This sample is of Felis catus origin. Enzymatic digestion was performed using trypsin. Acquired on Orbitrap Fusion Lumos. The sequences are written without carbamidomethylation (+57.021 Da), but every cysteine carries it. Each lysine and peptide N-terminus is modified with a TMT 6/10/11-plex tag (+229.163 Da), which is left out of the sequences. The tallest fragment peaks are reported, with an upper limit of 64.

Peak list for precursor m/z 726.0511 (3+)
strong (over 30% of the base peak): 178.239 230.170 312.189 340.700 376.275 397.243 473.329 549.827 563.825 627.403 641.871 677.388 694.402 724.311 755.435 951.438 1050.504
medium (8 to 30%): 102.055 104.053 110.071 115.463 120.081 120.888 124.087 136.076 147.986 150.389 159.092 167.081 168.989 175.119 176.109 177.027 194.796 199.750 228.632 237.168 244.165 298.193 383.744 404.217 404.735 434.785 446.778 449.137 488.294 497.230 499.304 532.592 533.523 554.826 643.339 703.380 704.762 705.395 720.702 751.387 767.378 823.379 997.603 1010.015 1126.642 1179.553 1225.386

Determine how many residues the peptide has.
The peptide is 17 residues long.

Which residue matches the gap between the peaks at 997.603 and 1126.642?
Spacing 129.039 -> glutamate (E), residue mass 129.043.

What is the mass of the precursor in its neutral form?
Using (m/z − 1.00728) × 3, the mass is 2175.131 Da.

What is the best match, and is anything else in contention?
RQLLQEEVGAVGMETMR
How sure: 99%

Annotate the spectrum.
imm. E at 102.055, imm. M at 104.053, y1+ at 175.119, whole tag at 230.170, b5++ at 434.785, b6++ at 499.304, b7-H2O++ at 554.826, b7++ at 563.825, b9++ at 641.871, b10++ at 677.388, y6+ at 724.311, b12++ at 755.435, y7+ at 823.379, y9+ at 951.438, b6+ at 997.603, y10+ at 1050.504, b7+ at 1126.642, y11+ at 1179.553

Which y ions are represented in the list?
y1, y6, y7, y9, y10 and y11.

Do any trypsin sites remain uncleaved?
1, on the C-terminal side of R1.